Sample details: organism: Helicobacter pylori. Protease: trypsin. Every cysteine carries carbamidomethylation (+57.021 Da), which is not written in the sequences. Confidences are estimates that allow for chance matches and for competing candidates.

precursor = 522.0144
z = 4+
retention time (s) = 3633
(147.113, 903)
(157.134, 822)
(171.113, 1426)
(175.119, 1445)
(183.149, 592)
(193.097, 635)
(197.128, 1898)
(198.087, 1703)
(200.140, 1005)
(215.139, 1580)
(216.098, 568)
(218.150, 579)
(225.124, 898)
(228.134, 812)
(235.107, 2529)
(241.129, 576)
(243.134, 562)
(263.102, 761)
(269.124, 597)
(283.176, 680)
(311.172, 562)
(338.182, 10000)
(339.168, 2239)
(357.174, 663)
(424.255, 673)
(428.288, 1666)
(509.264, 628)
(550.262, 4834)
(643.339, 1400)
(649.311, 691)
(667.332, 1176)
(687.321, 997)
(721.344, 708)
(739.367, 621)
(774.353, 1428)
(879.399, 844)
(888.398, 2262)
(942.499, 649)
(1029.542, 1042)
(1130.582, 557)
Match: ELNLGGTAIGTGINSHPDYR 90%
Modifications: none | Chemical formula: C89H141N27O31 | Theoretical neutral mass: 2084.0287 Da | Matched intensity: 58% | Backbone bonds with an ion: 8 of 19 | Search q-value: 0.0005 | Protein: Aspartate ammonia-lyase (aspA, P56149) | Order not shown by the fragments: E1-L2, L4-I13, P17-D18
Assignments: 175.119 -> y1+, 338.182 -> y2+, 550.262 -> y4+, 687.321 -> y5+, 774.353 -> y6+, 888.398 -> y7+, 243.134 -> b2+, 357.174 -> b3+, 225.124 -> b2-H2O+, 339.168 -> b3-H2O+, 739.367 -> b8-NH3+, 215.139 -> a2+, 198.087 -> internal GGT-H2O, 200.140 -> internal LN-CO, 216.098 -> internal GGT, 228.134 -> internal LN
Another precursor seems to contribute: AVDFTSTEFHPLAK, charge 3, m/z 521.60; its peaks: 147.113 -> y1+, 171.113 -> b2+, 218.150 -> y2+, 428.288 -> y4+, 942.499 -> y8+, 1029.542 -> y9+, 1130.582 -> y10+